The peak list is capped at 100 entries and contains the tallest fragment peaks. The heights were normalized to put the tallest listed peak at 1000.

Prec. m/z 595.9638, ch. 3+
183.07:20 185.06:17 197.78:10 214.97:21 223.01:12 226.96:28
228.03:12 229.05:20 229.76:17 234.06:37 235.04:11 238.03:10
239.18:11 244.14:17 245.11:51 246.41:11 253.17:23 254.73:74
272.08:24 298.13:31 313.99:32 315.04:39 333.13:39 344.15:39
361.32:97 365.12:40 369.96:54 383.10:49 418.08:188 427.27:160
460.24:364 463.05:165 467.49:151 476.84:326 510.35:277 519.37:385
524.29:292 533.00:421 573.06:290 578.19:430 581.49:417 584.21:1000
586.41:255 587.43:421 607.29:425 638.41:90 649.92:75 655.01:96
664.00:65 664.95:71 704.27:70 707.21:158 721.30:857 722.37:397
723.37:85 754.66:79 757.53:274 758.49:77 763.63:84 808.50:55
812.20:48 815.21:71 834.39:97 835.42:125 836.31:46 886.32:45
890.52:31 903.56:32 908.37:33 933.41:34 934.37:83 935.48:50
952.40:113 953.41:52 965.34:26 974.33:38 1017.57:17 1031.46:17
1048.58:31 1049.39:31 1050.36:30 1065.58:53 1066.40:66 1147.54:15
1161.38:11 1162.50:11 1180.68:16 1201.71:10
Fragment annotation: 460.24 (y4) | 607.29 (y5) | 721.30 (y6) | 361.32 (y6^2) | 834.39 (y7) | 933.41 (y8) | 467.49 (y8^2) | 1048.58 (y9) | 1147.54 (y10) | 638.41 (y11^2) | 707.21 (y12^2) | 757.53 (y13^2) | 427.27 (b7^2) | 952.40 (b8) | 476.84 (b8^2) | 1065.58 (b9) | 533.00 (b9^2) | 664.00 (b11^2) | 763.63 (b13^2) | 704.27 (y6-17) | 835.42 (b7-18) | 934.37 (b8-18) | 524.29 (b9-18^2) | 581.49 (b10-18^2) | 655.01 (b11-18^2) | 245.11 (a2) | 418.08 (y7^2 or b7-18^2) | 722.37 (y6 M+1) | 935.48 (b8-18 M+1) | 953.41 (b8 M+1)
Proposed peptide: [+42.0106]-DDTHKVDVINFAQNK, about even, 60%

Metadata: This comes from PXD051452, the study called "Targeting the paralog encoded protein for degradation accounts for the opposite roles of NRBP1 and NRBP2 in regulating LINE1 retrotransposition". The sample originates from Homo sapiens. Conditions of this sample: strain: MCF-7; material: cells; extract: immunoprecipitate, in-gel trypsin digest. Proteins were digested with trypsin. MS2 resolution: low (0.5 m/z tolerance).